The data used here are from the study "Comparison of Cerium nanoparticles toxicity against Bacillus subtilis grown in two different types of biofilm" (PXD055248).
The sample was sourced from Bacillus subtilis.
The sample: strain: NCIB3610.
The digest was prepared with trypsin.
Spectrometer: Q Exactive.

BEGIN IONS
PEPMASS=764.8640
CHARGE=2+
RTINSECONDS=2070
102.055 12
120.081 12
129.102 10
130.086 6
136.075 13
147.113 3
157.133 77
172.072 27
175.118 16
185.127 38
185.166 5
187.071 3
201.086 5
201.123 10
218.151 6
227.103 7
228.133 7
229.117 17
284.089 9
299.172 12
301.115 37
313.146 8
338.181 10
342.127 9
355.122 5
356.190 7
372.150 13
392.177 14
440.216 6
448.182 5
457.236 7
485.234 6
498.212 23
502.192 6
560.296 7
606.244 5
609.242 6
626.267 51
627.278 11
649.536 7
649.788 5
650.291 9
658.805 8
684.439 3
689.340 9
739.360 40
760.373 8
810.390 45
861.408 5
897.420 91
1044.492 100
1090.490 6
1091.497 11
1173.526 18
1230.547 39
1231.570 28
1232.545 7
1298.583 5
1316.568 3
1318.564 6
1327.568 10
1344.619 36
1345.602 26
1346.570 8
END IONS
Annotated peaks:
| m/z | ion |
|---|---|
| 175.118 | y1 |
| 338.181 | y2 |
| 498.212 | y3 |
| 626.267 | y4 |
| 739.360 | y5 |
| 810.390 | y6 |
| 897.420 | y7 |
| 1044.492 | y8 |
| 1173.526 | y9 |
| 1230.547 | y10 |
| 185.127 | b2 |
| 299.172 | b3 |
| 356.190 | b4 |
| 485.234 | b5 |
| 609.242 | y4-17 |
| 440.216 | y7-18(2+) |
| 1327.568 | y11-17 |
| 157.133 | a2 |
| 457.236 | a5 |
| 172.072 | internal NG |
| 187.071 | internal GE |
| 228.133 | internal IN |
| 301.115 | internal NGE |
| 448.182 | internal NGEF |
| 102.055 | imm(E) |
| 120.081 | imm(F) |
| 136.075 | imm(Y) |
Proposed sequence: AINGEFSAIQC(cam)YR - 99%
Modified residues: carbamidomethylation on C11
Calculated mass: 1527.7140 Da
Organism: Bacillus subtilis
Neutral mass: 1527.713 Da
Stretches of unproven order: A1-I2